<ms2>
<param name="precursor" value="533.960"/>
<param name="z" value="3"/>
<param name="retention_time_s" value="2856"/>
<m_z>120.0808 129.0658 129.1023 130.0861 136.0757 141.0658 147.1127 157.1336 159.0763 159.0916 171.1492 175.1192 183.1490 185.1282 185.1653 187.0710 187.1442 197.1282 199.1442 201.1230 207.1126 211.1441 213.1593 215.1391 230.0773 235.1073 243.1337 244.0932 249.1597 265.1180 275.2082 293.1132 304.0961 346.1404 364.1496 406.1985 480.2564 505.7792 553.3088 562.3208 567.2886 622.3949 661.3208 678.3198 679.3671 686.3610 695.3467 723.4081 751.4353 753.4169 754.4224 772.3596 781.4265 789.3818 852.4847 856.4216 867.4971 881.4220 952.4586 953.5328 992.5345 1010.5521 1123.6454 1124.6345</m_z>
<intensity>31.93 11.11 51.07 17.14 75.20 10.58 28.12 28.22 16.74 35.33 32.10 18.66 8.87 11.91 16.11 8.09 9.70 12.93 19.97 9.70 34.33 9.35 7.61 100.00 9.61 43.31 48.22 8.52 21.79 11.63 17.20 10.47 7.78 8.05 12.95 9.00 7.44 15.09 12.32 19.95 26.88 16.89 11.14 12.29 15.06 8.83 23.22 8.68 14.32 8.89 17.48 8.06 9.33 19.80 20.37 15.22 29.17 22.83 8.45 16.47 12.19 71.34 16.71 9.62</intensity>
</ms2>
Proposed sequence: LEYAIGTTESFIKK
Probability: 99%
Modified residues: none
Chemical formula: C74H118N16O23
Calculated monoisotopic mass: 1598.8556 Da
Matched intensity: 61%
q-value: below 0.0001
Measured neutral mass: 1598.858 Da
Matched peaks: immonium F at 120.0808; y1-18 at 129.1023; y1-17 at 130.0861; immonium Y at 136.0757; int GT-18 at 141.0658; y1 at 147.1127; int AI-28 at 157.1336; int GT at 159.0763; int AI at 185.1282; int YA-28 at 207.1126; a2 at 215.1391; int YA at 235.1073; b2 at 243.1337; int EY-28 at 265.1180; y2 at 275.2082; int EY at 293.1132; int EYA-18 at 346.1404; int EYA at 364.1496; b3 at 406.1985; y9(2+) at 505.7792; y10(2+) at 562.3208; y5 at 622.3949; y12(2+) at 679.3671; y6 at 751.4353; y7 at 852.4847; y8 at 953.5328; y9-18 at 992.5345; y9 at 1010.5521; y10 at 1123.6454

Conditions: Sample from Maribacter sp. MAR_2009_72. The sample: strain: MAR_2009_72 (DSM 29384); material: cells; medium: HaHa_100V with 0.3 g/L casamino acids; treatment: galactose; dose: 2 g/L; time: harvest at OD600 0.25. Digested with trypsin. Run on Q Exactive HF, fragmented with HCD.